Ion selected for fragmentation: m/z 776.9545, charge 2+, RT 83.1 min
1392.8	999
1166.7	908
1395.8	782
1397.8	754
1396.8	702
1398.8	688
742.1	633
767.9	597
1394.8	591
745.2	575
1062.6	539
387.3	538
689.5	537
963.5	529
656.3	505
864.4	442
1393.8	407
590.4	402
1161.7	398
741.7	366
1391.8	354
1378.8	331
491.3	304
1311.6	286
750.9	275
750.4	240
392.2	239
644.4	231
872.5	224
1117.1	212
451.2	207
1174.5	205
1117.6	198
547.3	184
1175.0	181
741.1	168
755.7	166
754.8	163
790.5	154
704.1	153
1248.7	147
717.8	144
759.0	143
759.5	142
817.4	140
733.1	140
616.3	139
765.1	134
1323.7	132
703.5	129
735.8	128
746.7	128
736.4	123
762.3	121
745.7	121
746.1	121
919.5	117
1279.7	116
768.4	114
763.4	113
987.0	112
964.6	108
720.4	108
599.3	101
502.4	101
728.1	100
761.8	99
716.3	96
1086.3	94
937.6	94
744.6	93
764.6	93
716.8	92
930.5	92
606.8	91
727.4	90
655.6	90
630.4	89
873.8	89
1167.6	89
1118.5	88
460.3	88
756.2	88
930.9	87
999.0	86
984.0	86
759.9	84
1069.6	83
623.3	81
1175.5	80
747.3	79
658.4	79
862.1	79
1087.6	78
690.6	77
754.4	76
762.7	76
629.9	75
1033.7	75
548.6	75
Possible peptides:
* [+304.2071]-SVVVTFGGDLVR (confidence 99%)
Modified residues: a TMTpro tag on the N-terminus | Error: -0.1 ppm | Intensity explained: 31% | Bond coverage: 10 of 11 | Order taken from the database: none
Peak assignments: 1166.7: b9, 767.9: parent-H2O++, 1062.6: y10, 387.3: y3, 689.5: b4, 963.5: y9, 864.4: y8, 590.4: b3, 1161.7: y11, 1378.8: b11, 491.3: b2, 392.2: b1, 790.5: b5, 616.3: y6, 919.5: b6-H2O, 1279.7: b10, 763.4: y7, 964.6: y9 iso1, 599.3: y6-NH3, 502.4: y4, 937.6: b6, 1167.6: b9 iso1, 690.6: b4 iso1, 1033.7: b8-H2O

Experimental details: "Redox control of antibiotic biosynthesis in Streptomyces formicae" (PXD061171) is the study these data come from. Sample origin: Streptomyces formicae. Recorded for this sample: material: whole-cell biomass; medium: SFM agar; time: 5 days growth. Digestion was done with trypsin. Fragment spectra were generated by CID and measured on Orbitrap Eclipse. MS2 resolution: low (0.5 m/z tolerance).